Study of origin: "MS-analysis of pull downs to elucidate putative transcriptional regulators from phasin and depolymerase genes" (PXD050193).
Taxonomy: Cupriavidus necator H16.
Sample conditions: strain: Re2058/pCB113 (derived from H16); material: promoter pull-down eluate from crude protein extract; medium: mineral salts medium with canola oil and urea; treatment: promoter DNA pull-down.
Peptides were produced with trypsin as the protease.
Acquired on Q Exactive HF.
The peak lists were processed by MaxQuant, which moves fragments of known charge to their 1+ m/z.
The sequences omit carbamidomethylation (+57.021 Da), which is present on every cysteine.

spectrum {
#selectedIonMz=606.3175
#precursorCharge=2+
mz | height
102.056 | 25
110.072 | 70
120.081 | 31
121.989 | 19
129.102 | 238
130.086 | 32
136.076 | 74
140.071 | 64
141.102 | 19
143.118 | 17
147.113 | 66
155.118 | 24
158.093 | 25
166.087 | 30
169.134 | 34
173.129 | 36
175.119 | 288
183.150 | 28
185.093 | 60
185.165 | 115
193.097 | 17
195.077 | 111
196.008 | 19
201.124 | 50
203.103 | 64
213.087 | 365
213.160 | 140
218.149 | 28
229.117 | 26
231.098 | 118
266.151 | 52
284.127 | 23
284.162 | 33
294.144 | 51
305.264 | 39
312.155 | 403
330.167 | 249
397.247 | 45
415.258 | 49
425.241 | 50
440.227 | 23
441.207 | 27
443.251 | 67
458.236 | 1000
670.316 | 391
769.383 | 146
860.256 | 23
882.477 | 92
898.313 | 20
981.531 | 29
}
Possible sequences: {"ETVIVPDPADR": 0.99}
Modifications: none
Formula: C52H86N14O19
Calculated monoisotopic mass: 1210.6194 Da
Intensity explained: 75%
Bonds covered: 6 of 10
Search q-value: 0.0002
Measured neutral mass: 1210.620 Da
Peak assignments:
* 102.056 = a1
* 158.093 = y1-NH3
* 173.129 = internal TV-CO
* 175.119 = y1
* 185.165 = internal VI-CO
* 201.124 = internal TV
* 203.103 = a2
* 213.087 = b2-H2O
* 213.160 = internal VI
* 231.098 = b2
* 284.127 = internal DPA
* 312.155 = b3-H2O
* 330.167 = b3
* 415.258 = a4
* 425.241 = b4-H2O
* 440.227 = y4-H2O
* 441.207 = y4-NH3
* 443.251 = b4
* 458.236 = y4
* 670.316 = y6
* 769.383 = y7
* 882.477 = y8
* 981.531 = y9